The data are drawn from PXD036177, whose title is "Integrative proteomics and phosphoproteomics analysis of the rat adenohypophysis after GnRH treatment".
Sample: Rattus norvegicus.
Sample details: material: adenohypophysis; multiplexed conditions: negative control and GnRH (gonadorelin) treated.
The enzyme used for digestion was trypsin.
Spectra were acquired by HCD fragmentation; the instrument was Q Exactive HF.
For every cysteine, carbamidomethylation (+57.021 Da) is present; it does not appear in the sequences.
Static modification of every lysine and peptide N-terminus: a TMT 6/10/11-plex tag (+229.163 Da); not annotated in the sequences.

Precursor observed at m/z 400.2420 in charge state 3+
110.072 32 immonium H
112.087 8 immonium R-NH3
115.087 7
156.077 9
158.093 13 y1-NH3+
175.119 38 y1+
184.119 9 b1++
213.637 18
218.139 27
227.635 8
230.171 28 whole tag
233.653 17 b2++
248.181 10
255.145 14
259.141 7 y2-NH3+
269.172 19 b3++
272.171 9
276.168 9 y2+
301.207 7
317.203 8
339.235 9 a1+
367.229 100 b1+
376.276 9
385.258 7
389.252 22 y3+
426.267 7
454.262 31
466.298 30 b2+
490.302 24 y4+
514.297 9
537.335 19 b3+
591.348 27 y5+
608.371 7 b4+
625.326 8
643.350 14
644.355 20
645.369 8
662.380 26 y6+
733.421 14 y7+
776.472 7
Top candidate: HVAATTLTR, 0.99
Molecular formula: C49[13C]4H92N15[15N]O15; Calculated mass: 1197.7033 Da; Precursor error: +0.8 ppm; Backbone bonds with an ion: 8 of 8; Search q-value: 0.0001; Protein: Huntingtin (Htt, P51111); Residues: 896-904; Species: Rattus norvegicus; Neutral mass: 1197.704 Da; Order not fixed by the main ion series: none